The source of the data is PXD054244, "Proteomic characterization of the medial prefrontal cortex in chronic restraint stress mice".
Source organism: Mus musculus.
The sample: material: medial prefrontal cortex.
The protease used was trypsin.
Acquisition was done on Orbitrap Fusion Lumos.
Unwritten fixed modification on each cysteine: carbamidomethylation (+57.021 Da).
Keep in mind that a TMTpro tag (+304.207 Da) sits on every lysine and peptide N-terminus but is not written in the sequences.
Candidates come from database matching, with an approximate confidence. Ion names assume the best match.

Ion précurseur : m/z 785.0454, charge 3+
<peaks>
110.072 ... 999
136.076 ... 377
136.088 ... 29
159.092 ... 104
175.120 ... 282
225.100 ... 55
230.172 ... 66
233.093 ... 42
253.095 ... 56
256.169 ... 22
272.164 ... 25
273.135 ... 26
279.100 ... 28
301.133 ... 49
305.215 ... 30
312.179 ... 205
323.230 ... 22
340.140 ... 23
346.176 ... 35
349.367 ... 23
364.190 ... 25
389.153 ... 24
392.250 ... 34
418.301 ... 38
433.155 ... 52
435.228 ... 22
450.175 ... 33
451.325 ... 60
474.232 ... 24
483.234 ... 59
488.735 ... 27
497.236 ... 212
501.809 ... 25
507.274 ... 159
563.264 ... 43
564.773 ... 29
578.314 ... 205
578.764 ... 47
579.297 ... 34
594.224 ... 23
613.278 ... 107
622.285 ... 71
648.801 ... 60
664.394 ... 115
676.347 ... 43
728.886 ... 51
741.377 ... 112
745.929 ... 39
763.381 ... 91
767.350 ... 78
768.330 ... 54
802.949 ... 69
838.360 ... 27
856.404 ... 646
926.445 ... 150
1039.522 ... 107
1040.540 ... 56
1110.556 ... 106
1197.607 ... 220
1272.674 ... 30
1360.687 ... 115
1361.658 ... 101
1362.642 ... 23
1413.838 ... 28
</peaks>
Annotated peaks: y1 = 175.120 | y3 = 450.175 | y4 = 563.264 | y5 = 676.347 | y6 = 763.381 | y7 = 926.445 | y8 = 1039.522 | y10 = 1197.607 | b1 = 392.250 | b2 = 507.274 | b3 = 578.314 | b4 = 741.377 | b5 = 856.404 | b6 2+ = 497.236 | b7 2+ = 578.764 | b8 2+ = 622.285 | y3-NH3 = 433.155 | b8-H2O 2+ = 613.278 | b9-H2O 2+ = 648.801 | internal-DH-CO = 225.100 | internal-DH = 253.095 | internal-SAI = 272.164 | internal-HY-CO = 273.135 | internal-YD = 279.100 | internal-HY = 301.133 | internal-IYS-H2O = 346.176 | internal-IYS = 364.190 | internal-LCD = 389.153 | internal-YSAI = 435.228 | H immonium = 110.072 | Y immonium = 136.076 | intact tag = 305.215
Interpretation: SDAYDHYSAIYSLLCDR (confidence 99%)
Modifications: only the fixed ones | Elemental formula: C97[13C]7H154N24[15N]2O34S | Calculated mass: 2352.1017 Da | Cleavages seen: 15 of 16 | Observed mass: 2352.114 Da | Residues whose order the peaks leave open: C15-D16